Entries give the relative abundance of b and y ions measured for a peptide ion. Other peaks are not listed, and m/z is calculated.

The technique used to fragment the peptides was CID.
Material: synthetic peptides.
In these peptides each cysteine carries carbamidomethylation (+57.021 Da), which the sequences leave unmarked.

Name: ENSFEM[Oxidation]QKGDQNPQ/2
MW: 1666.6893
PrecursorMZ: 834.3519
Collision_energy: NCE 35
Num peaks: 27
244.093 470 b2
331.125 10 b3
358.172 150 y3
478.193 30 b4
486.231 90 y4
505.716 20 b8^2+
531.238 40 y9^2+
591.740 80 b10^2+
595.759 100 y10^2+
601.258 20 y5
655.770 70 b11^2+
658.279 190 y6
669.293 120 y11^2+
712.791 350 b12^2+
754.271 110 b6
761.317 210 b13^2+
769.831 80 y13^2+
786.374 310 y7
882.330 20 b7
914.433 20 y8
1010.425 90 b8
1061.468 190 y9
1182.473 190 b10
1190.511 90 y10
1310.532 250 b11
1337.579 40 y11
1424.575 999 b12

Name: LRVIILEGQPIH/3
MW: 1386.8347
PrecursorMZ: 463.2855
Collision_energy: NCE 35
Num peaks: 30
156.077 40 y1
183.610 20 y3^2+
185.134 30 b3^2+
247.640 20 y4^2+
269.161 20 y2
270.192 20 b2
276.150 130 y5^2+
298.218 140 b5^2+
340.672 390 y6^2+
354.760 599 b6^2+
366.214 749 y3
369.261 60 b3
397.214 509 y7^2+
419.281 879 b7^2+
447.792 330 b8^2+
453.756 150 y8^2+
482.345 320 b4
494.272 160 y4
510.298 10 y9^2+
511.821 629 b9^2+
551.294 999 y5
559.832 20 y10^2+
595.429 609 b5
616.890 130 b11^2+
637.883 20 y11^2+
680.336 470 y6
708.513 340 b6
793.420 60 y7
837.556 150 b7
894.577 20 b8

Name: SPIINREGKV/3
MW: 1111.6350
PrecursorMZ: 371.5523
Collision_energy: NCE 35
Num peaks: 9
185.092 100 b2
298.176 40 b3
303.203 20 y3
341.206 10 b6^2+
351.698 90 y6^2+
408.240 310 y7^2+
464.782 999 y8^2+
498.285 50 b9^2+
513.309 140 y9^2+

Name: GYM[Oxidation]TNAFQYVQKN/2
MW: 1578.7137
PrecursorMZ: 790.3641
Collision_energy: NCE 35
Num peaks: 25
261.156 90 y2
368.127 30 b3
389.214 100 y3
390.206 30 y6^2+
463.740 30 y7^2+
469.175 10 b4
488.283 110 y4
499.259 20 y8^2+
556.280 10 y9^2+
583.218 60 b5
606.804 100 y10^2+
651.346 240 y5
654.255 70 b6
680.322 40 y11^2+
724.337 999 b12^2+
761.853 220 y12^2+
779.405 80 y6
801.324 50 b7
926.473 270 y7
929.382 130 b8
997.510 130 y8
1092.446 180 b9
1111.553 30 y9
1191.514 270 b10
1319.573 310 b11

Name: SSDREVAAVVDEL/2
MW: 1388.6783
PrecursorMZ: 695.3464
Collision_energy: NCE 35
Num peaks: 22
261.145 40 y2
376.171 120 y3
458.230 100 b9^2+
475.240 330 y4
507.764 100 b10^2+
550.801 10 y10^2+
565.278 120 b11^2+
574.308 240 y5
575.242 70 b5
629.799 450 b12^2+
645.345 130 y6
651.830 40 y12^2+
674.310 170 b6
716.383 70 y7
745.348 160 b7
815.451 30 y8
816.385 410 b8
915.453 999 b9
944.494 10 y9
1014.521 450 b10
1129.548 100 b11
1258.591 10 b12

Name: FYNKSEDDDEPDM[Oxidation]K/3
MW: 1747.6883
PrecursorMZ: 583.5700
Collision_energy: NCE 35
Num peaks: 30
253.618 60 y4^2+
294.148 130 y2
311.139 150 b2
375.652 30 y6^2+
385.179 20 b6^2+
409.175 20 y3
425.182 30 b3
433.166 20 y7^2+
442.693 80 b7^2+
490.679 20 y8^2+
500.206 100 b8^2+
506.228 689 y4
553.277 40 b4
557.720 140 b9^2+
598.717 20 y10^2+
622.241 270 b10^2+
635.271 110 y5
640.309 10 b5
662.764 60 y11^2+
719.786 999 y12^2+
728.281 70 b12^2+
750.297 110 y6
769.352 70 b6
801.317 240 y13^2+
865.324 50 y7
884.378 40 b7
980.351 30 y8
999.405 40 b8
1114.432 50 b9
1243.475 50 b10

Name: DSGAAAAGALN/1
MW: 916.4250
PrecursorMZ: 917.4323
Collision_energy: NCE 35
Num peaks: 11
402.162 10 b5
445.241 50 y5
473.199 30 b6
516.278 50 y6
544.236 100 b7
587.315 40 y7
601.258 70 b8
672.295 440 b9
715.373 40 y9
785.379 999 b10
802.405 60 y10

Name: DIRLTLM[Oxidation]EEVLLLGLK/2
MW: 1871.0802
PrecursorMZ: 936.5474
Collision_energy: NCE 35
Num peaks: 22
317.218 39 y3
430.302 59 y4
543.386 39 y5
559.282 39 b9^2+
599.351 20 b5
608.816 59 b10^2+
656.471 59 y6
665.358 59 b11^2+
712.435 39 b6
721.900 20 b12^2+
755.539 39 y7
822.492 20 y14^2+
879.034 999 y15^2+
884.582 20 y8
988.513 20 b8
1117.556 59 b9
1216.624 78 b10
1329.708 59 b11
1442.792 59 b12
1555.876 59 b13
1612.898 39 b14
1725.982 20 b15

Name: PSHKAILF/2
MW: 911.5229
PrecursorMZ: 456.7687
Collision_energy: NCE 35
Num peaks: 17
166.086 220 y1
185.092 30 b2
261.145 30 b5^2+
279.170 150 y2
317.687 30 b6^2+
322.151 20 b3
364.726 290 y6^2+
374.229 999 b7^2+
392.254 20 y3
408.242 110 y7^2+
450.246 60 b4
521.283 30 b5
591.386 60 y5
634.367 200 b6
728.445 100 y6
747.451 230 b7
815.477 40 y7

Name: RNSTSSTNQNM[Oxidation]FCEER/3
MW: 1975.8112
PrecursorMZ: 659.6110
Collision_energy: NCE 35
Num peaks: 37
271.151 32 b2
297.121 16 y4^2+
304.162 242 y2
358.183 48 b3
367.675 32 b7^2+
370.655 97 y5^2+
424.696 64 b8^2+
433.204 451 y3
444.173 129 y6^2+
459.231 113 b4
488.726 403 b9^2+
501.194 403 y7^2+
546.263 500 b5
565.224 451 y8^2+
593.235 741 y4
619.265 999 b11^2+
622.245 596 y9^2+
633.295 403 b6
672.769 48 y10^2+
692.799 290 b12^2+
716.285 193 y11^2+
734.343 500 b7
740.303 951 y5
759.801 48 y12^2+
772.814 274 b13^2+
810.325 48 y13^2+
837.336 354 b14^2+
848.386 419 b8
853.841 32 y14^2+
887.339 451 y6
901.857 435 b15^2+
976.444 226 b9
1001.382 580 y7
1090.487 64 b10
1129.440 97 y8
1237.523 48 b11
1243.483 32 y9

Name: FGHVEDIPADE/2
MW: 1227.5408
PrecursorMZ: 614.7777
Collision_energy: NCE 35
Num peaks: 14
263.087 60 y2
334.124 10 y3
431.177 749 y4
441.224 30 b4
483.738 10 b9^2+
541.243 190 y10^2+
544.261 80 y5
570.267 30 b5
685.294 30 b6
788.331 50 y7
798.378 999 b7
895.431 10 b8
966.468 100 b9
1081.480 70 y10

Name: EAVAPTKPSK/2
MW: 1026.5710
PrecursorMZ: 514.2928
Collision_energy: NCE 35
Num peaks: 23
147.113 20 y1
201.087 120 b2
234.145 30 y2
280.674 20 y5^2+
300.155 140 b3
329.200 190 y6^2+
331.198 120 y3
364.719 190 y7^2+
371.193 140 b4
397.724 40 b8^2+
414.253 190 y8^2+
441.240 50 b9^2+
449.771 170 y9^2+
459.293 60 y4
468.245 40 b5
560.340 50 y5
569.293 30 b6
657.393 999 y6
697.388 140 b7
728.430 440 y7
827.499 100 y8
881.473 20 b9
898.536 20 y9